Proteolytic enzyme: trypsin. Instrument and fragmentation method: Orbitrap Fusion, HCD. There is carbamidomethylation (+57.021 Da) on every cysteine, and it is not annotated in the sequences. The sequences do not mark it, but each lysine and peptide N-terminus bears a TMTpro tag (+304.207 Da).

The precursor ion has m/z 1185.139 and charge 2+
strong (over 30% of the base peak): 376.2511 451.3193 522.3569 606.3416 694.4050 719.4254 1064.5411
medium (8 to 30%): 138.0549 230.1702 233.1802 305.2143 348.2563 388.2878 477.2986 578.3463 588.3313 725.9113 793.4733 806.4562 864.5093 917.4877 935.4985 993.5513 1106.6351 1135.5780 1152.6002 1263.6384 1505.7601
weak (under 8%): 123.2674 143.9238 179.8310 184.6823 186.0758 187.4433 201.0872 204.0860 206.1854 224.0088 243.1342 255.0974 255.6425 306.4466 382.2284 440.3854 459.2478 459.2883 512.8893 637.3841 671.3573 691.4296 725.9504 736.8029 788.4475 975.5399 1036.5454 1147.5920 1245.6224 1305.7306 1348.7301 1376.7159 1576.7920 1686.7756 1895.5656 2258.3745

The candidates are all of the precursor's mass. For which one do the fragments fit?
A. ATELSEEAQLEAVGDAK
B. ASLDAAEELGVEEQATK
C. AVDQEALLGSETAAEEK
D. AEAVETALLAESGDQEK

A, sequence ATELSEEAQLEAVGDAK.

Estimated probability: 99%
Peak labels:
* 451.3193 = y1 +K
* 522.3569 = y2 +A
* 637.3841 = y3 +D
* 694.4050 = y4 +G
* 793.4733 = y5 +V
* 864.5093 = y6 +A
* 993.5513 = y7 +E
* 1106.6351 = y8 +L
* 1305.7306 = y10 +AQ
* 376.2511 = b1 +A
* 477.2986 = b2 +T
* 606.3416 = b3 +E
* 719.4254 = b4 +L
* 806.4562 = b5 +S
* 935.4985 = b6 +E
* 1064.5411 = b7 +E
* 1135.5780 = b8 +A
* 1263.6384 = b9 +Q
* 1376.7159 = b10 +L
* 1505.7601 = b11 +E
* 1576.7920 = b12 +A
* 975.5399 = y7-H2O
* 459.2883 = b2-H2O
* 588.3313 = b3-H2O
* 788.4475 = b5-H2O
* 917.4877 = b6-H2O
* 1245.6224 = b9-H2O
* 348.2563 = a1
* 578.3463 = a3
* 691.4296 = a4
* 1036.5454 = a7
* 1348.7301 = a10
* 201.0872 = EA internal
* 243.1342 = EL internal
* 305.2143 = cleaved tag